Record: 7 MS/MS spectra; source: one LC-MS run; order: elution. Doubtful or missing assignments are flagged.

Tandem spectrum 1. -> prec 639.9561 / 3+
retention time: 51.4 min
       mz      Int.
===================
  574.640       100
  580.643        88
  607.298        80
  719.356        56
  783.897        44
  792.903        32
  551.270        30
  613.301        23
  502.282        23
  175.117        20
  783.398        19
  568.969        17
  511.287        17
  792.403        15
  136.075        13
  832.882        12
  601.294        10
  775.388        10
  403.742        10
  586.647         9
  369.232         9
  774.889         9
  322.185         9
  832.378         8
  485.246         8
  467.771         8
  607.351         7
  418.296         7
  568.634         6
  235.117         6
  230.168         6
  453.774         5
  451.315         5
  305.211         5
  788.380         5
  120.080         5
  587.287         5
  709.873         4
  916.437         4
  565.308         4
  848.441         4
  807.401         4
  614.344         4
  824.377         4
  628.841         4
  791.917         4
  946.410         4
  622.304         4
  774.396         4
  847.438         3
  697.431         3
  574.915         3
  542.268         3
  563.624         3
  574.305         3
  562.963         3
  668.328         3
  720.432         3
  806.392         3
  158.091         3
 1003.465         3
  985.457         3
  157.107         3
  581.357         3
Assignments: y1 = 175.117 | y2 = 322.185 | y3 = 485.246 | y4 = 622.304 | y5 = 719.356 | b1 = 418.296 | b2 = 581.357 | b3++ = 369.232 | y1-H2O = 157.107 | y1-NH3 = 158.091 | y6-H3PO4 = 788.380 | y7-H3PO4 = 916.437 | b3-NH3 = 720.432 | b4-H3PO4++ = 403.742 | b5-H3PO4++ = 467.771 | b6-H3PO4++ = 551.270 | b8-H3PO4++ = 668.328 | parent-H3PO4+++ = 607.298 | imm(F) = 120.080 | imm(Y) = 136.075 | whole tag = 305.211
Peptide call: [+304.2071]-IYRS[+79.9663]QS[+79.9663]PHYFR
Assignment confidence: confident, 99%
Intensity explained: 34%

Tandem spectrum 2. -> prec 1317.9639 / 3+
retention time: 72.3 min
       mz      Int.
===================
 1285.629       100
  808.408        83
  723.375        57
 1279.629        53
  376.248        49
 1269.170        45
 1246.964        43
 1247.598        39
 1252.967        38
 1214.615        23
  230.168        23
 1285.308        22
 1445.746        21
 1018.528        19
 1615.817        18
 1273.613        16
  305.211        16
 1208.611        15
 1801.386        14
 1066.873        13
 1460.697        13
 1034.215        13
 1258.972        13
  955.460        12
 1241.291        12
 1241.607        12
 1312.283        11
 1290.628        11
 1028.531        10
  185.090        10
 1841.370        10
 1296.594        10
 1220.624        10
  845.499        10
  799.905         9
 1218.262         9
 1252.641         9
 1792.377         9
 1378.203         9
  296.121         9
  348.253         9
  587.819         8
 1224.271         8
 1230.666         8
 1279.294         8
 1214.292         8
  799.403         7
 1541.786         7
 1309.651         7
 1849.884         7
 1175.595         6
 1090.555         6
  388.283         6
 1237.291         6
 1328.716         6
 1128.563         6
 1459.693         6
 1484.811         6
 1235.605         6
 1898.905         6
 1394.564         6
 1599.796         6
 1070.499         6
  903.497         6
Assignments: y14 = 1394.564 | b1 = 376.248 | b6 = 903.497 | b7 = 1018.528 | b8++ = 587.819 | b11 = 1445.746 | b11++ = 723.375 | b15++ = 955.460 | b18++ = 1279.629 | b24++ = 1541.786 | y2-H3PO4 = 185.090 | y14-H3PO4 = 1296.594 | b13-H3PO4 = 1615.817 | b13-H3PO4++ = 808.408 | b18-H3PO4++ = 1230.666 | b20-H3PO4++ = 1328.716 | a1 = 348.253 | parent-H3PO4+++ = 1285.308 | parent-NH3+++ = 1312.283 | int(PVSEK[+304.2071]) = 845.499 | whole tag = 305.211
Peptide call: [+304.2071]-APTTVEDRVGDST[+79.9663]PVSEK[+304.2071]PVSAAVDANASES[+79.9663]P
Assignment confidence: unlikely, 35%
Lower-ranked matches: [+304.2071]-APTTVEDRVGDST[+79.9663]PVSEK[+304.2071]PVSAAVDANAS[+79.9663]ESP - unlikely, 30%; [+304.2071]-APTTVEDRVGDS[+79.9663]TPVSEK[+304.2071]PVSAAVDANASES[+79.9663]P - unlikely, 10%; [+304.2071]-APTTVEDRVGDS[+79.9663]TPVSEK[+304.2071]PVSAAVDANAS[+79.9663]ESP - unlikely, 10%
Source protein: Golgi reassembly-stacking protein 2 (GORASP2, Q9H8Y8)

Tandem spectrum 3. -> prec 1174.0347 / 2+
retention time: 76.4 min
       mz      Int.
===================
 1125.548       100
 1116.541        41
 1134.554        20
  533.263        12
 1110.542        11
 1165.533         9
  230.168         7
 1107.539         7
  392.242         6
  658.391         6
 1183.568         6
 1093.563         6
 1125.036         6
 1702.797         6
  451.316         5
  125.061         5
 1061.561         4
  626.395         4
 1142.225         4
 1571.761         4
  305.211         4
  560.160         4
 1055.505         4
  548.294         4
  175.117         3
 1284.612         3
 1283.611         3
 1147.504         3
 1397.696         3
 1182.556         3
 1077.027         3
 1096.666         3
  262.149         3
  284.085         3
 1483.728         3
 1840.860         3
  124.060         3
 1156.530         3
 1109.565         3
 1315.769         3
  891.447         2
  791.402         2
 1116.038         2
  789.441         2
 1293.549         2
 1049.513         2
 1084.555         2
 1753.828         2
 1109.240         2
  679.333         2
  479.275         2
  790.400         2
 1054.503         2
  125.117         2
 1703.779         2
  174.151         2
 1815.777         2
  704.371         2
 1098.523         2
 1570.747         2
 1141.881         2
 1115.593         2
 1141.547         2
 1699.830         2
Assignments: y1 = 175.117 | y2 = 262.149 | y5 = 533.263 | y8 = 790.400 | y9 = 891.447 | y10 = 1054.503 | y11 = 1125.548 | y12 = 1182.556 | y13 = 1283.611 | y15 = 1483.728 | y16 = 1570.747 | b1 = 392.242 | b2 = 479.275 | b10 = 1293.549 | y11-H2O = 1107.539 | b3-H3PO4 = 548.294 | b4-H3PO4 = 679.333 | b8-H2O = 1147.504 | parent-H3PO4++ = 1125.036 | parent-NH3++ = 1165.533 | whole tag = 305.211 | y13 iso1 = 1284.612
Peptide call: [+304.2071]-SSS[+79.9663]MSSLTGAYTSGIPSSSR
Assignment confidence: probable, 85%
Lower-ranked matches: [+304.2071]-SSSMS[+79.9663]SLTGAYTSGIPSSSR - unlikely, 10%
Intensity explained: 49% | Source protein: Nuclear envelope pore membrane protein POM 121C (POM121C, A8CG34)

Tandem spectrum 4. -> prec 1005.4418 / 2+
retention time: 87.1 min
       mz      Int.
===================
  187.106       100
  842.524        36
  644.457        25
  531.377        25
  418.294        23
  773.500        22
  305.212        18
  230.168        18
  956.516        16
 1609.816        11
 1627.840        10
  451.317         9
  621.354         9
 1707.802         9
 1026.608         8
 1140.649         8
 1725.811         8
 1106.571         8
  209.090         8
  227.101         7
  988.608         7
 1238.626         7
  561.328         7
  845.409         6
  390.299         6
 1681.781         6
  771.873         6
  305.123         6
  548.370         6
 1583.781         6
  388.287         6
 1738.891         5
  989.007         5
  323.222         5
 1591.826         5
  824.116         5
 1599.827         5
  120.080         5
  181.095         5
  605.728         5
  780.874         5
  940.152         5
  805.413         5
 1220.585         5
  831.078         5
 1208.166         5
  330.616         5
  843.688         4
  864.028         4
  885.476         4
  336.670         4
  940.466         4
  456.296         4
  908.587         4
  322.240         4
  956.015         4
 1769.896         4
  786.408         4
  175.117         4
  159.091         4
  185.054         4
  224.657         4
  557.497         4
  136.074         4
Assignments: y2 = 187.106 | b1 = 418.294 | b2 = 531.377 | b3 = 644.457 | b4 = 773.500 | b8 = 1238.626 | b5-H3PO4 = 842.524 | b7-H3PO4 = 1026.608 | b7-H2O = 1106.571 | b8-H3PO4 = 1140.649 | b13-H3PO4 = 1725.811 | a1 = 390.299 | int(EP-H2O) = 209.090 | int(EP) = 227.101 | whole tag = 305.212
Peptide call: [+304.2071]-LIIES[+79.9663]PSNTS[+79.9663]STEPA
Assignment confidence: possible, 40%
Lower-ranked matches: [+304.2071]-LIIES[+79.9663]PSNTSS[+79.9663]TEPA - unlikely, 35%; [+304.2071]-LIIES[+79.9663]PSNTSST[+79.9663]EPA - unlikely, 20%
Source protein: Coilin (COIL, P38432)

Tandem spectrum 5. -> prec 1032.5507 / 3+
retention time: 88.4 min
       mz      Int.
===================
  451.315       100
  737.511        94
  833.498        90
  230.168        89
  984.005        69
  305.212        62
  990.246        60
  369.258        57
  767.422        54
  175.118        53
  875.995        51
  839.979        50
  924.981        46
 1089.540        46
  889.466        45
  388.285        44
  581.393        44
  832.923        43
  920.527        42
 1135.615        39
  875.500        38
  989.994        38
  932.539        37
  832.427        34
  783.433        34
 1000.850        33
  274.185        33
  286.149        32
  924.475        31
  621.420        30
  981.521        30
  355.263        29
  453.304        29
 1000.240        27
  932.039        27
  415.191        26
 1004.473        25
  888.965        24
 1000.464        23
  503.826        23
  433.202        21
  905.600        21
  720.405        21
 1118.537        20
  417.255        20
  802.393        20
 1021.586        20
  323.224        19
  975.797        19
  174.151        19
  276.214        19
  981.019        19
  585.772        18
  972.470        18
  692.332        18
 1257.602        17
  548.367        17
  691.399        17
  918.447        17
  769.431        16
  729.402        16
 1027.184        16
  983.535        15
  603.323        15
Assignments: y1 = 451.315 | y3 = 621.420 | y5 = 833.498 | y5++ = 417.255 | y6 = 920.527 | y7 = 1021.586 | y8 = 1135.615 | b9++ = 832.427 | b10++ = 888.965 | b11++ = 924.475 | b12++ = 981.019 | b9-H3PO4++ = 783.433 | b10-H3PO4++ = 839.979 | b11-H3PO4++ = 875.500 | b12-H3PO4++ = 932.039 | whole tag = 305.212 | b9++ iso1 = 832.923 | b11-H3PO4++ iso1 = 875.995 | b10++ iso1 = 889.466 | b11++ iso1 = 924.981 | b12-H3PO4++ iso1 = 932.539 | b12++ iso1 = 981.521
Peptide call: [+304.2071]-TK[+304.2071]SNSLS[+79.9663]EQLAINTSPDAVK[+304.2071]
Assignment confidence: likely, 75%
Lower-ranked matches: [+304.2071]-TK[+304.2071]SNS[+79.9663]LSEQLAINTSPDAVK[+304.2071] - unlikely, 10%
Source protein: FK506-binding protein 15 (FKBP15, Q5T1M5)

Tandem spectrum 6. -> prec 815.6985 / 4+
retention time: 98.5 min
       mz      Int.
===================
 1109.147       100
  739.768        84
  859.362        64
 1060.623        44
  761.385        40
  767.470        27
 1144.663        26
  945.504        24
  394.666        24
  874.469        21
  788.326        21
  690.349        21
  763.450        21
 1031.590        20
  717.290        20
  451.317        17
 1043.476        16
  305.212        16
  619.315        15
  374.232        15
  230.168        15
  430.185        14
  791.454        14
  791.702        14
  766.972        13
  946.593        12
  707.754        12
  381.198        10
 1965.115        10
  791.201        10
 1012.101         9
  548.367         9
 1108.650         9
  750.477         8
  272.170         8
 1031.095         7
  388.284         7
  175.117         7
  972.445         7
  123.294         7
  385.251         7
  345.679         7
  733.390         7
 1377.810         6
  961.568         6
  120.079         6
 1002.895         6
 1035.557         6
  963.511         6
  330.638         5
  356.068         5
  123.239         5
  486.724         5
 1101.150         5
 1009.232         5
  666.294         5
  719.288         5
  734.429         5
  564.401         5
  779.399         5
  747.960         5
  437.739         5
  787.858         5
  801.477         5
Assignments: y1 = 175.117 | y2 = 272.170 | y3 = 385.251 | y5 = 946.593 | y11++ = 961.568 | y12++ = 1012.101 | y13++ = 1060.623 | y14++ = 1109.147 | y14+++ = 739.768 | y15++ = 1144.663 | y15+++ = 763.450 | b4 = 717.290 | b5 = 788.326 | b6 = 859.362 | b7 = 972.445 | b8 = 1043.476 | b4-H3PO4 = 619.315 | b5-H3PO4 = 690.349 | b6-H3PO4 = 761.385 | b7-H3PO4 = 874.469 | b8-H3PO4 = 945.504 | parent-H3PO4++++ = 791.201 | whole tag = 305.212 | parent-H3PO4++++ iso1 = 791.454 | parent-H3PO4++++ iso2 = 791.702
Peptide call: [+304.2071]-S[+79.9663]MGGAAIAPPTSLVEK[+304.2071]DK[+304.2071]ELPR
Assignment confidence: confident, 99%
Intensity explained: 65%

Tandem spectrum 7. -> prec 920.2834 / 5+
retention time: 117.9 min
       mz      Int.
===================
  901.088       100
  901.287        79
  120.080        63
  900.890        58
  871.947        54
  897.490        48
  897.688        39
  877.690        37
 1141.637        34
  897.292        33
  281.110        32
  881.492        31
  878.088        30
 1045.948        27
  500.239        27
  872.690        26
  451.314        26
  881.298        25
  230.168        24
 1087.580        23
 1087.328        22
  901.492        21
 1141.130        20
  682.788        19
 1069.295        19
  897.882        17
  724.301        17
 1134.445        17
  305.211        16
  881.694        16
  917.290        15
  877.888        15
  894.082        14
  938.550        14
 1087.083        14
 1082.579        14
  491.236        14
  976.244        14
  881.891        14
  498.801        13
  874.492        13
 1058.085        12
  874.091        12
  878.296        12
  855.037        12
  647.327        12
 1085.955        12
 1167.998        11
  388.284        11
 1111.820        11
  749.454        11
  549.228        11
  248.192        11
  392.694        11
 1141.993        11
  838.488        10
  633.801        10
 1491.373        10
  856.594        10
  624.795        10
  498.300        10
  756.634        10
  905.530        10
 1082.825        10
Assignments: y1 = 451.314 | y5 = 838.488 | y8++ = 749.454 | y15++ = 1141.130 | y20+++ = 1045.948 | b7++ = 549.228 | b4-H3PO4 = 647.327 | b5-H3PO4++ = 392.694 | b7-H3PO4++ = 500.239 | b10-H3PO4++ = 682.788 | whole tag = 305.211 | y15++ iso1 = 1141.637
Peptide call: [+304.2071]-TGS[+79.9663]DHTNPTS[+79.9663]PLLVK[+304.2071]PSDLLEENK[+304.2071]INSSVK[+304.2071]
Assignment confidence: possible, 45%
Lower-ranked matches: [+304.2071]-T[+79.9663]GSDHTNPTS[+79.9663]PLLVK[+304.2071]PSDLLEENK[+304.2071]INSSVK[+304.2071] - unlikely, 30%

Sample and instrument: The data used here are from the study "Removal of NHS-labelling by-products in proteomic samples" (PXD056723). Species in the dataset: Homo sapiens and Bos taurus. Tryptic digests labelled with TMTpro, quenched/treated with Tris, hydroxylamine or methylamine (or methanol, ammonium hydroxide for protein mix, 3 h); channels pooled and phosphopeptides enriched with magnetic Zr IMAC beads; LC-MS/MS on Orbitrap Ascend. Sample details: strain: Expi293; material: cell line tryptic peptides; treatment: pooled quench conditions; extract: phosphopeptide enriched (Zr IMAC); pooled channels: Tris, hydroxylamine, methylamine quench. Protein digestion was performed with trypsin. Spectra from Orbitrap Ascend, fragmentation method HCD.